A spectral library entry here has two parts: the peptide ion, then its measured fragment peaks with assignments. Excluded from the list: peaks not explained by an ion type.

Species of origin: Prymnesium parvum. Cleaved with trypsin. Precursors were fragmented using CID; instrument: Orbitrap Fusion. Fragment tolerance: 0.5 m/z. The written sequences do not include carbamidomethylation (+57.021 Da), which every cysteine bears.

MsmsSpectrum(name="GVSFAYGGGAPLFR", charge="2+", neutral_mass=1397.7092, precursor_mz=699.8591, mz_array=[322.2, 462.1, 463.2, 532.4, 533.4, 597.4, 603.4, 621.8, 625.3, 626.4, 660.5, 661.6, 682.4, 683.4, 690.8, 717.4, 718.4, 721.3, 739.3, 774.5, 775.4, 778.4, 796.4, 867.4, 868.4, 937.5, 938.5, 1008.7, 1009.5], intensity_array=[6, 17, 4, 100, 14, 6, 16, 9, 33, 4, 21, 4, 46, 11, 25, 35, 9, 5, 14, 76, 25, 4, 11, 42, 16, 48, 22, 7, 3], annotation=["y2", "b5", "b5 isotope", "y4", "y4 isotope", "a6", "y5", "y12++", "b6", "b6 isotope", "y6", "y6 isotope", "b7", "b7 isotope", "prec-H2O++", "y7", "y7 isotope", "b8-H2O", "b8", "y8", "y8 isotope", "b9-H2O", "b9", "b10", "b10 isotope", "y9", "y9 isotope", "y10", "y10 isotope"])
Probability correct: 99%

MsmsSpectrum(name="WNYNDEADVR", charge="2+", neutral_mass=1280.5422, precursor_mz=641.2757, mz_array=[274.2, 284.1, 301.1, 389.2, 460.3, 464.2, 561.2, 578.3, 589.3, 632.8, 633.3, 676.3, 693.4, 704.4, 805.3, 806.4, 818.4, 819.4, 876.4, 893.5, 981.5, 991.3, 1008.4, 1009.3, 1095.6, 1107.4], intensity_array=[71, 49, 48, 22, 44, 12, 4, 9, 27, 98, 50, 4, 15, 22, 22, 4, 42, 18, 8, 6, 100, 20, 41, 21, 9, 6], annotation=["y2", "b2-NH3", "b2", "y3", "y4", "b3", "b4-NH3", "b4", "y5", "prec-H2O++", "prec-NH3++", "b5-NH3", "b5", "y6", "b6-NH3", "b6-NH3 isotope", "y7", "y7 isotope", "b7-NH3", "b7", "y8", "b8-NH3", "b8", "b8 isotope", "y9", "b9"])
Probability correct: 99%

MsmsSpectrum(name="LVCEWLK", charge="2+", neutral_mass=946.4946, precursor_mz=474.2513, mz_array=[147.1, 185.2, 213.1, 368.2, 373.2, 374.1, 417.8, 465.2, 575.3, 735.4, 736.3, 773.4, 801.4, 834.4], intensity_array=[3, 29, 26, 3, 7, 1, 2, 14, 6, 100, 2, 2, 8, 5], annotation=["y1", "a2", "b2", "y5++", "b3", "b3 isotope", "y6++", "prec-H2O++", "y4", "y5", "y5 isotope", "a6", "b6", "y6"])
Probability correct: 99%

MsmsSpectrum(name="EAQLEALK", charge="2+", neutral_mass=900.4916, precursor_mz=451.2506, mz_array=[173.1, 201.2, 301.1, 329.2, 331.2, 571.4, 573.3, 574.3, 642.4, 701.4, 702.4], intensity_array=[28, 44, 22, 52, 15, 11, 100, 49, 32, 81, 25], annotation=["a2", "b2", "a3", "b3", "y3", "b5", "y5", "y5 isotope", "b6", "y6", "y6 isotope"])
Probability correct: 85%

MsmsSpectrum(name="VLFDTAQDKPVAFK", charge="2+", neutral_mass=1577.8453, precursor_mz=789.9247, mz_array=[294.2, 561.5, 610.3, 671.4, 683.8, 689.4, 740.4, 780.8, 804.6, 890.4, 1003.6, 1104.6, 1219.7, 1366.6, 1367.7, 1432.7], intensity_array=[20, 46, 31, 24, 91, 47, 19, 100, 20, 34, 34, 27, 20, 20, 18, 36], annotation=["y2", "y5", "y11++", "y6-H2O", "y12++", "y6", "y13++", "prec-H2O++", "y7", "b8", "y9", "y10", "y11", "y12", "y12 isotope", "b13"])
Probability correct: 99%